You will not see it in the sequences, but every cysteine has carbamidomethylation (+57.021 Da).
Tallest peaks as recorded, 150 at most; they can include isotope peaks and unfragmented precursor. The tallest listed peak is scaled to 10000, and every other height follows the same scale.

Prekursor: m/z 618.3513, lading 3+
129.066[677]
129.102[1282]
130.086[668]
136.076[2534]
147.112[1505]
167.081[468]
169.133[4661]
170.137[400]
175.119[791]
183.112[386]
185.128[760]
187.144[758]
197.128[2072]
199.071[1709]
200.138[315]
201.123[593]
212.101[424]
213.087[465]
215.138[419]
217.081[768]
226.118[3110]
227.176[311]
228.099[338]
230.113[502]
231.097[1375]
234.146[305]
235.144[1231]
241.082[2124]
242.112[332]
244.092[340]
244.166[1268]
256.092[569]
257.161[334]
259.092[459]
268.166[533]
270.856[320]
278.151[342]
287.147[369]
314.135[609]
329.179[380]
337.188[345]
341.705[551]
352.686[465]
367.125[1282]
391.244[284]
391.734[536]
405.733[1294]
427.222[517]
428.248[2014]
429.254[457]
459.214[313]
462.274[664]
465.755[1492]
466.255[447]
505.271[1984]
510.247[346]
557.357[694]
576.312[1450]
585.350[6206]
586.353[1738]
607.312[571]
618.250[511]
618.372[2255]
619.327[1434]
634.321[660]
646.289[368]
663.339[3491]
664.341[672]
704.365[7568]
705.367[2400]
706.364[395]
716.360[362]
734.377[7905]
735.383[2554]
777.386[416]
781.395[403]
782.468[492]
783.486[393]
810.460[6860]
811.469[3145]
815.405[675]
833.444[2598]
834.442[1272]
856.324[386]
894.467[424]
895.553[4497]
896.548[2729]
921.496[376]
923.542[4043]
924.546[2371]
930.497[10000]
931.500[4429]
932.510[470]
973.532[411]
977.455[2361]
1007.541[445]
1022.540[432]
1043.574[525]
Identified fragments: 175.119: y1 +R, 505.271: y5, 576.312: y6 +A, 663.339: y7 +S, 734.377: y8 +A, 833.444: y9 +V, 930.497: y10 +P, 465.755: y10^2, 1043.574: y11 +L, 585.350: b5, 341.705: b6^2 +P, 810.460: b7 +Q, 405.733: b7^2, 923.542: b8 +L, 462.274: b8^2, 716.360: y8-H2O, 287.147: b2-NH3, 557.357: a5, 782.468: a7, 895.553: a8, 169.133: PV-CO internal, 185.128: AL internal, 197.128: PV internal, 212.101: ASA-H2O internal, 226.118: PQ internal, 230.113: ASA internal, 268.166: PVA internal, 329.179: VASA internal, 170.137: PV-CO internal+i, 466.255: y10^2+i, 586.353: b5+i, 664.341: y7+i, 735.383: y8+i, 811.469: b7+i, 834.442: y9+i, 924.546: b8+i, 931.500: y10+i, 932.510: y10+2i
ID: FRPALPQLPVASASAATR
Match confidence: 0.99
Mods: none
Calculated mass: 1852.0319 Da
Matched intensity: 61%
Source protein: Taperin (Tprn, A2AI08)
Position in protein: 156-173

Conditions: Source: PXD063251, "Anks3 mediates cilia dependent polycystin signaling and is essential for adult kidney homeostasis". Derived from Mus musculus. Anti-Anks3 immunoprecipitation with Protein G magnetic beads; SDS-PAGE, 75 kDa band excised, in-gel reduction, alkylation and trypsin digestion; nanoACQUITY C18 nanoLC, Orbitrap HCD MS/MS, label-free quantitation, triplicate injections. Experimental condition: strain: Pkd1 flox/flox; Pax8rtTA; TetOCre; material: primary kidney cell culture; extract: anti-Anks3 immunoprecipitate, 75 kDa gel band. Proteins were digested with trypsin. Spectrometer: Q Exactive Plus.